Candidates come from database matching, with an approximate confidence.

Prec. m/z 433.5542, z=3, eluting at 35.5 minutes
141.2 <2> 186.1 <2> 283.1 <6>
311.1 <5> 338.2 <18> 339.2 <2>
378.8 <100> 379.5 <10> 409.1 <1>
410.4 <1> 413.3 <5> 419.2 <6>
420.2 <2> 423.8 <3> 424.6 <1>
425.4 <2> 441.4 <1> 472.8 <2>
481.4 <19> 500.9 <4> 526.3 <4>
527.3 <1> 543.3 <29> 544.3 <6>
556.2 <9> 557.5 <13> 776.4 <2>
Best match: [+57.0215]-KLEDFRDYR - more likely than not; alternatively K[+57.0215]LEDFRDYR - less likely
Observed mass: 1297.641 Da
Interpreted peaks (first sequence): 338.2: y_2 | 378.8: y_5^2 | 500.9: y_7^2 | 557.5: y_8^2 | 186.1: b_1 | 543.3: b_4 | 423.8: b_6^2 | 481.4: b_7^2 | 526.3: b_4-17 | 527.3: b_4-17+i | 544.3: b_4+i

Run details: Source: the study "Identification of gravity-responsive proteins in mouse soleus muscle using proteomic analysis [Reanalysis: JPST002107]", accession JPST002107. Sample organism: Mus musculus. The protein sample was treated with trypsin for digestion. Acquisition details: instrument LTQ Orbitrap Elite, fragmentation CID. Fragment m/z values are accurate only to about 0.5.